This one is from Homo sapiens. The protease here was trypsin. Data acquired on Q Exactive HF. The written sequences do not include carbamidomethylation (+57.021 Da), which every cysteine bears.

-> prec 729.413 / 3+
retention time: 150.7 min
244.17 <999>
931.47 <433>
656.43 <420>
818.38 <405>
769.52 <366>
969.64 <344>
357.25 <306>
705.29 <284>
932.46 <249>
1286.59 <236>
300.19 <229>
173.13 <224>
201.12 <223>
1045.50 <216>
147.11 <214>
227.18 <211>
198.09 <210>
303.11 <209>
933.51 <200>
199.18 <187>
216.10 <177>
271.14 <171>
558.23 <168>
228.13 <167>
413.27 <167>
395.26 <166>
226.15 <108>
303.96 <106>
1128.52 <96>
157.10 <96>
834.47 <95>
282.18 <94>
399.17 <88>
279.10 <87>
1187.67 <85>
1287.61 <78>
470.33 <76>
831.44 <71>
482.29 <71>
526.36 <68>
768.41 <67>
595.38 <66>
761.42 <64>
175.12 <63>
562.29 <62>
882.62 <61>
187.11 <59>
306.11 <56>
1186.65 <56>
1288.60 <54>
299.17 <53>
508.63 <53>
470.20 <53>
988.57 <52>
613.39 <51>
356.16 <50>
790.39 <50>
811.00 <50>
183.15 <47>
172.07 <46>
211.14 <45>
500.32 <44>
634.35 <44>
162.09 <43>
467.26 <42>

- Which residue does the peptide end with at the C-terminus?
  Lysine, symbol K.

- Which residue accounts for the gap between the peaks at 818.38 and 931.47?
  It works out to 113.09, which fits leucine or isoleucine (L/I) (residue mass 113.08).

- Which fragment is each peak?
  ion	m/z
y1 +K	147.11
y2 +P	244.17
y3 +L	357.25
y4 +L	470.33
y6 +SV	656.43
y7 +L	769.52
y8 +L	882.62
y9 +S	969.64
b2 +YD	279.10
b5 +AAH	558.23
b6 +F	705.29
b7 +L	818.38
b8 +I	931.47
b9 +N	1045.50
y2-H2O	226.15
b12-H2O	1286.59
b12-NH3	1287.61
a7	790.39
int. SL-CO	173.13
int. LP-CO	183.15
int. SV	187.11
int. NT-H2O	198.09
int. LI-CO	199.18
int. SL	201.12
int. LP	211.14
int. NT	216.10
int. LI	227.18
int. IN	228.13
int. LSV-H2O	282.18
int. LSV	300.19
int. LLSV	413.27

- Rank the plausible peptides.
  * YDAAHFLINTASLLSVLLPK: 99%

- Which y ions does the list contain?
  y1, y2, y3, y4, y6, y7, y8 and y9.